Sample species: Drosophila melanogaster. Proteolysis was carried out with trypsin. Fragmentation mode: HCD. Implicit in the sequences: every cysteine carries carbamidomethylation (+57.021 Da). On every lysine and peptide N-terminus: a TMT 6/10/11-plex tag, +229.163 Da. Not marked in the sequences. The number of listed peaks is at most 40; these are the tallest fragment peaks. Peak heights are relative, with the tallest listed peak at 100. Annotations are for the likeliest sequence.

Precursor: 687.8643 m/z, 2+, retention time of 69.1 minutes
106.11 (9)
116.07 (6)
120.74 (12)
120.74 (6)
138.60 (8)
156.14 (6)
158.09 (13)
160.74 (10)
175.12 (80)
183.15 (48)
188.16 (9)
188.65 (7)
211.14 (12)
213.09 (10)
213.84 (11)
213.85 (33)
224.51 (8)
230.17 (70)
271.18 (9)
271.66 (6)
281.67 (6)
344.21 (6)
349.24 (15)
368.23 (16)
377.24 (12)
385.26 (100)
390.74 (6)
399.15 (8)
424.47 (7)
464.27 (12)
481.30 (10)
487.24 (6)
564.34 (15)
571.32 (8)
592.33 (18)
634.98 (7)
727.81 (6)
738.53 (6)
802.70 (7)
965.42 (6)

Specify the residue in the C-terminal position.
R (arginine).

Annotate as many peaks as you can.
y1+ +R 175.12, y3+ +PL 385.26, y5+ +AD 571.32, b1+ +F 377.24, b2+ +S 464.27, b3+ +Q 592.33, y1-NH3+ 158.09, y2-NH3+ 271.18, y3-NH3+ 368.23, a1+ 349.24, a3+ 564.34, internal PL-CO 183.15, internal PL 211.14, internal PD 213.09, internal PDAD 399.15, tag ion 230.17

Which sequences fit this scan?
FSQPDADPLR
Conf.: high, 99%
Could also be: -

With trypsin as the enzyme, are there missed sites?
There are none.

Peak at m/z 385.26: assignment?
The m/z 385.26 peak is y3+, meaning the last 3 residues (PLR), charge 1+.

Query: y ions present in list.
y1, y3 and y5.